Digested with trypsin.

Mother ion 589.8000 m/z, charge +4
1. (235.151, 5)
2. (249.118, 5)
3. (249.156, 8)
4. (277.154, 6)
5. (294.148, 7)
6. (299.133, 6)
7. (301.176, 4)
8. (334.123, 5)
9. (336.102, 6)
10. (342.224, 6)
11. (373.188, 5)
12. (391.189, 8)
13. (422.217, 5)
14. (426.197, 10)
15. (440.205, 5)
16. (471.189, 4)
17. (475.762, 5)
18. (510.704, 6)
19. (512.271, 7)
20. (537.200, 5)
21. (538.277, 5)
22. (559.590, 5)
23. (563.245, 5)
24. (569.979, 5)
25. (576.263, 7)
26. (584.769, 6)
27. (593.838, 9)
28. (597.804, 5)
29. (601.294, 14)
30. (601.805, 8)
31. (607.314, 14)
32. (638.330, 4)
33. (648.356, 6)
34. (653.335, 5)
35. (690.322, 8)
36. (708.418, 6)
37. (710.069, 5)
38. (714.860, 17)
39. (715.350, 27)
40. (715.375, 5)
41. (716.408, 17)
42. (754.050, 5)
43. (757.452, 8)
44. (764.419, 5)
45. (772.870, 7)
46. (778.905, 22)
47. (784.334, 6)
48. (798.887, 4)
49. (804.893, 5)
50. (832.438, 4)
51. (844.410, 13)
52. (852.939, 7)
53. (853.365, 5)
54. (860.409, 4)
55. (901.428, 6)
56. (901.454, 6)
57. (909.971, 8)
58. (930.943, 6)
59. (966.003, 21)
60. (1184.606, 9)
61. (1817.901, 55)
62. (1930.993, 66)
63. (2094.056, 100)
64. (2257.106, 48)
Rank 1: VYYLNFKPEQDEAWQNLAK (prob. 0.65)
Measured neutral mass: 2355.171 Da
Explained peaks: 601.805 = y10++; 714.860 = y12++; 778.905 = y13++; 1817.901 = y15+; 1930.993 = y16+; 966.003 = y16++; 2094.056 = y17+; 2257.106 = y18+; 426.197 = b3+; 653.335 = b5+; 1184.606 = y10-H2O+; 235.151 = a2+